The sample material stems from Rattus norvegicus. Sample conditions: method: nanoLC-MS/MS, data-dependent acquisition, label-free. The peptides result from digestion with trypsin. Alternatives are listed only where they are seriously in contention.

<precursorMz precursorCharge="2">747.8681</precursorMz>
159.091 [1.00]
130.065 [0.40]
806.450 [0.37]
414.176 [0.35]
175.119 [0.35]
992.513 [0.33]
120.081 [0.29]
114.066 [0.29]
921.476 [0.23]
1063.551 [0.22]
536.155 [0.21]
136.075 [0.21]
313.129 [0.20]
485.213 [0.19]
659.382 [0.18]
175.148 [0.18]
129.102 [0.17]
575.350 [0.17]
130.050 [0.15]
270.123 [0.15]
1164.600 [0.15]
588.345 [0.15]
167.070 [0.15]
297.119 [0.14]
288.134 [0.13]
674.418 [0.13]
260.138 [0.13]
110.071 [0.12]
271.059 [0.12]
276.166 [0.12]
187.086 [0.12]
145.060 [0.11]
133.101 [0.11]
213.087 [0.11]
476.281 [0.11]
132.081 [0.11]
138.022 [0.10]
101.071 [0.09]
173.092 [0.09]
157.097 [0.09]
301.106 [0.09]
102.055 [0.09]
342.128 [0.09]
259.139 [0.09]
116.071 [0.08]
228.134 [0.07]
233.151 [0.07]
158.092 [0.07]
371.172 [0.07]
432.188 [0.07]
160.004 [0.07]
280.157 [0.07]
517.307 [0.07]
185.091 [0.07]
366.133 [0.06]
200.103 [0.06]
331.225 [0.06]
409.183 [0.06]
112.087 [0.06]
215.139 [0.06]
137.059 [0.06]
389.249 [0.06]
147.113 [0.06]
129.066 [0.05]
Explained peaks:
175.119,y1
276.166,y2
389.249,y3
517.307,y4
588.345,y5
659.382,y6
806.450,y7
921.476,y8
992.513,y9
1063.551,y10
1164.600,y11
145.060,b1
432.188,b3
158.092,y1-NH3
259.139,y2-NH3
313.129,b2-H2O
414.176,b3-H2O
485.213,b4-H2O
173.092,internal TA
200.103,internal AQ
215.139,internal IT
260.138,internal WT-CO
270.123,internal WT-H2O
288.134,internal WT
101.071,imm(Q)
112.087,imm(R-NH3)
120.081,imm(F)
159.091,imm(W)
Interpretation: [+43.0058]-TWTAADFAAQITR (90%)
Modifications: carbamylation on the N-terminus
Elemental formula: C66H99N19O21
Precursor error: -3.1 ppm
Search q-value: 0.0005
Measured neutral mass: 1493.722 Da